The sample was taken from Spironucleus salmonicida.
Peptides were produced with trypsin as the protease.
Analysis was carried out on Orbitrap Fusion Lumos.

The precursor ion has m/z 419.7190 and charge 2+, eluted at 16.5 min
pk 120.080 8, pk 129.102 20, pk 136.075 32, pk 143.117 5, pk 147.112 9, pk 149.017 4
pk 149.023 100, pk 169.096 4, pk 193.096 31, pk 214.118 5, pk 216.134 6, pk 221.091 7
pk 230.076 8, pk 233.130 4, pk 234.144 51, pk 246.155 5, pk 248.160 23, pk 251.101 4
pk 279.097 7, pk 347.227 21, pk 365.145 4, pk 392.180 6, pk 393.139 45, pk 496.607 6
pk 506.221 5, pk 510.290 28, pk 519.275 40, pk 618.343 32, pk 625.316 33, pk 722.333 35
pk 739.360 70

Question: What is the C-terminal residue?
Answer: Lysine, K.

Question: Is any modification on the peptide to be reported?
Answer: Nope.

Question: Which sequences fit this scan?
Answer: {"VNDYISK": "almost certain, 99%"}

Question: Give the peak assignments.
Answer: y1-H2O = 129.102, Y immonium = 136.075, y1 = 147.112, b2 = 214.118, y2-H2O = 216.134, int(ND) = 230.076, y2 = 234.144, int(DY-CO) = 251.101, int(DY) = 279.097, y3 = 347.227, int(DYI) = 392.180, int(NDY) = 393.139, int(NDYI) = 506.221, y4 = 510.290, y5 = 625.316, y6-NH3 = 722.333, y6 = 739.360

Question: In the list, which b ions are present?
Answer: b2.

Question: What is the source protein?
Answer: Uncharacterized protein (SS50377_16951, V6LHV9), residues 1371 to 1377.